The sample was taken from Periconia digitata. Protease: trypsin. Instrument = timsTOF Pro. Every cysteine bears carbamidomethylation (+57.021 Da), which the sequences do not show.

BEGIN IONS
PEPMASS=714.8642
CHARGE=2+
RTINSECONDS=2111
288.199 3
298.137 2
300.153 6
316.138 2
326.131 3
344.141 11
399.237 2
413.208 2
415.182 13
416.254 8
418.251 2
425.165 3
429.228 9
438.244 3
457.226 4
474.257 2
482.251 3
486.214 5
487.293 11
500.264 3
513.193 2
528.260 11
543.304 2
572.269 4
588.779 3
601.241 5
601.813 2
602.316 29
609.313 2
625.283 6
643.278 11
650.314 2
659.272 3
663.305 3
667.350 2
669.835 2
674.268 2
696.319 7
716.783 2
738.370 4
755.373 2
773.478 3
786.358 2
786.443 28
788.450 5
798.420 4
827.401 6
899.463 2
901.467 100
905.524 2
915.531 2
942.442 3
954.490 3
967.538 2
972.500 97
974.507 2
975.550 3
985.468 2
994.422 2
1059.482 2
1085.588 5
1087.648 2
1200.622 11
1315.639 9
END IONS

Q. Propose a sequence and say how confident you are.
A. IDDLADALDAGALR (0.99)

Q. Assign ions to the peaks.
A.
901.467: y9
972.500: y10
602.316: y6
786.443: y8
528.260: b5
643.278: b6
344.141: b3
1200.622: y12
487.293: y5
429.228: a4
1315.639: y13
416.254: y4
696.319: b7-H2O
625.283: b6-H2O
827.401: b8
300.153: internal-DLA
1085.588: y11
457.226: b4
500.264: a5
942.442: b9
326.131: b3-H2O
954.490: y10-H2O
288.199: y2
543.304: y11++
399.237: y4-NH3

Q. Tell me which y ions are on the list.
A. y2, y4, y5, y6, y8, y9, y10, y11, y12 and y13.

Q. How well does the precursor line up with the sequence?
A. The calculated m/z equals 714.8701; accordingly, the error equals -8.2 ppm.